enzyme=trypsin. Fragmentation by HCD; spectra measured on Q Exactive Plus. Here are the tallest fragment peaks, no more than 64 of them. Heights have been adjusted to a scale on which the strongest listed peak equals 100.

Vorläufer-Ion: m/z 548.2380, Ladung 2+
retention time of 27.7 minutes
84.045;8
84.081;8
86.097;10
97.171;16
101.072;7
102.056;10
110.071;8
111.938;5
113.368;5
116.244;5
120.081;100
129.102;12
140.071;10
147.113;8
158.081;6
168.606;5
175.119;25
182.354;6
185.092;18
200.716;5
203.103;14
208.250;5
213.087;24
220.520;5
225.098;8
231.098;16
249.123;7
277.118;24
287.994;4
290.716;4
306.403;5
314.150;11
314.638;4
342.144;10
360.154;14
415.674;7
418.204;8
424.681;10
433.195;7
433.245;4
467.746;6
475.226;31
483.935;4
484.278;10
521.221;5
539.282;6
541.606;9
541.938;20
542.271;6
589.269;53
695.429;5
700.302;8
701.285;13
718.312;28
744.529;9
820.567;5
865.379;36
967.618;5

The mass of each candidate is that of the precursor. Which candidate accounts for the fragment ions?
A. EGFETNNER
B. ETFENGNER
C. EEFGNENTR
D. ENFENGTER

Choice B (ETFENGNER). Per candidate, the matched b and y ions number 2 for A, 8 for B, 1 for C and 1 for D.

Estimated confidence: 0.99
Ions assigned:
- 84.045: imm(E-18)
- 102.056: a(1)
- 120.081: imm(F)
- 175.119: y(1)
- 203.103: a(2)
- 213.087: b(2)-18
- 231.098: b(2)
- 249.123: int. TF
- 277.118: int. FE
- 360.154: b(3)-18
- 418.204: y(3)
- 424.681: y(7)-17^2
- 433.195: y(7)^2
- 475.226: y(4)
- 589.269: y(5)
- 700.302: y(6)-18
- 701.285: y(6)-17
- 718.312: y(6)
- 865.379: y(7)